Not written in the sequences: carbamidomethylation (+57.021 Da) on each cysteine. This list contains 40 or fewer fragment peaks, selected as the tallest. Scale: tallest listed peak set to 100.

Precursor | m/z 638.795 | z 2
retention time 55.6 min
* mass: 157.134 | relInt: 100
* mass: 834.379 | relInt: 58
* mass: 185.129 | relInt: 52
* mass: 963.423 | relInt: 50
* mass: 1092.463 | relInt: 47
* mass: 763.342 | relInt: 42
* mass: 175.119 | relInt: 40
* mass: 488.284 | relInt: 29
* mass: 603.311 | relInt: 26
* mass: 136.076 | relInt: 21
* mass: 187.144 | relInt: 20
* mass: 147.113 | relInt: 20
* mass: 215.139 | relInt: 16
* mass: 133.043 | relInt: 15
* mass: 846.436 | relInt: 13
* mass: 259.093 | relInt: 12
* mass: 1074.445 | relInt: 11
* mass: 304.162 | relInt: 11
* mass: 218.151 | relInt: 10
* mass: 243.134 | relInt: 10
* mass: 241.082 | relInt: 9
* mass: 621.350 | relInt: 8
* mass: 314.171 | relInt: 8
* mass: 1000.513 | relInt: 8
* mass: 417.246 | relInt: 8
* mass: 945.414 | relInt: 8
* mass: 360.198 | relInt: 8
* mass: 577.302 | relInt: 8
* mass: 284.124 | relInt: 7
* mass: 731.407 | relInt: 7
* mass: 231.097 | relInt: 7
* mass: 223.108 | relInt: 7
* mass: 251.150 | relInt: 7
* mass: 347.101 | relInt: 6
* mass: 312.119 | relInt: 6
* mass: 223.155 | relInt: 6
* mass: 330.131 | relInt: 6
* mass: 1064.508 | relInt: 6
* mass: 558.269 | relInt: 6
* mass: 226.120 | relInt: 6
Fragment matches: y1 at 175.119; y2 at 304.162; y3 at 417.246; y4 at 488.284; y5 at 603.311; y6 at 763.342; y7 at 834.379; y8 at 963.423; y9 at 1092.463; b2 at 185.129; b3 at 314.171; y8-18 at 945.414; y9-18 at 1074.445; a2 at 157.134; internal LE-28 at 215.139; internal EE-28 at 231.097; internal EE-18 at 241.082; internal LE at 243.134; internal EE at 259.093; internal EEA-18 at 312.119; internal EEA at 330.131; internal ACD at 347.101; immonium C(cam) at 133.043
Best match: ALEEACDALER, probability 0.99
Modifications: only the fixed ones | Elemental formula: C51H85N15O21S | Calculated mass: 1275.5765 Da | Share of listed intensity explained: 78% | Backbone bonds with an ion: 9 of 10 | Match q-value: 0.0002 | Order not shown by the fragments: A1-L2

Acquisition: Sampled organism(s): Bombyx mori. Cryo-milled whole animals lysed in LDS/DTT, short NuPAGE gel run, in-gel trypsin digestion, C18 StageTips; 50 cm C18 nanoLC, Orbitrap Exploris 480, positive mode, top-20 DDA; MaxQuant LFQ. Digestion protease: trypsin. The instrument in this experiment was Orbitrap Exploris 480; ions were fragmented by HCD.